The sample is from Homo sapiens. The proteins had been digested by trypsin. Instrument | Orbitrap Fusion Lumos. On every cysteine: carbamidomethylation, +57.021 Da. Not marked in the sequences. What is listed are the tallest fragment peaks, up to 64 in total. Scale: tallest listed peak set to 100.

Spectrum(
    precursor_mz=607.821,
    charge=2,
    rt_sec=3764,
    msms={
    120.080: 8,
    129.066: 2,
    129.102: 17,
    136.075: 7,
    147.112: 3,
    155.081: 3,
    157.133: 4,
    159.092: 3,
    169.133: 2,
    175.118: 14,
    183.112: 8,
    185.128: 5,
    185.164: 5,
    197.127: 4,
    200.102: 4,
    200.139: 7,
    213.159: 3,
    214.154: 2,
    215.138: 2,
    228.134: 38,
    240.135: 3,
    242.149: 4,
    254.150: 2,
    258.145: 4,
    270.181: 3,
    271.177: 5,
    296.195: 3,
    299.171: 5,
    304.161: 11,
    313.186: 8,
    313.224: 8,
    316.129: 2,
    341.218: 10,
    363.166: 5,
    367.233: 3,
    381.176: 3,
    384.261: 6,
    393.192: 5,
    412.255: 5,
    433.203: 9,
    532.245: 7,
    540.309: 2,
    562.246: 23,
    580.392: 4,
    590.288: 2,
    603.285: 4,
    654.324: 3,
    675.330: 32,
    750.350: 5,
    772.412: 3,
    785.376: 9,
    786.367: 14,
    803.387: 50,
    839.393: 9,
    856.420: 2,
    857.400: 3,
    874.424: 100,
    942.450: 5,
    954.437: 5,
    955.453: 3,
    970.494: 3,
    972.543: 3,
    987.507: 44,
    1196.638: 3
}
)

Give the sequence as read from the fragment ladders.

Converting the precursor at m/z 607.821 (2+) to neutral mass gives 1213.627 Da.

y series read C-terminus first; origin at water plus a proton (19.018):
y1 175.118: +156.100 = R
y2 304.161: +129.043 = E
y3 433.203: +129.042 = E
y4 562.246: +129.043 = E
y5 675.330: +113.084 = L/I
y6 803.387: +128.057 = Q
y7 874.424: +71.037 = A
y8 987.507: +113.083 = L/I
What is left from the last y ion to MH+: 227.13 = a mass that would fit A + R, or L/I + N, or Q + V

b series, read from the N-terminus, beginning at a proton (1.007):
b? 129.066: +128.059 = a mass that would fit Q, or A + G
b? 228.134: +99.068 = V
b? 341.218: +113.084 = L/I
b? 412.255: +71.037 = A
b? 540.309: +128.054 = Q

That gives {128.059}VLAQLEEER; these steps do not settle the rest. Each L may be isoleucine.

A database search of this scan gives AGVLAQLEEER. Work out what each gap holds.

AG accounts for the 128.059 gap (calc. 128.059).
Calculated mass 1213.630 Da; observed 1213.627 Da.

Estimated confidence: 0.99
Peak assignments: 874.424 y7 | 803.387 y6 | 987.507 y8 | 228.134 b3 | 675.330 y5 | 562.246 y4 | 786.367 y6-NH3 | 175.118 y1 | 304.161 y2 | 341.218 b4 | 785.376 y6-H2O | 433.203 y3 | 313.224 a4 | 313.186 int LAQ | 200.139 a3 | 384.261 a5 | 185.164 int VL-CO | 393.192 y6-H2O^2+ | 185.128 int LA | 412.255 b5 | 157.133 int LA-CO | 200.102 int AQ | 242.149 int QL | 270.181 int GVL | 857.400 y7-NH3 | 213.159 int VL | 129.066 b2 | 540.309 b6 | 214.154 int QL-CO | 856.420 y7-H2O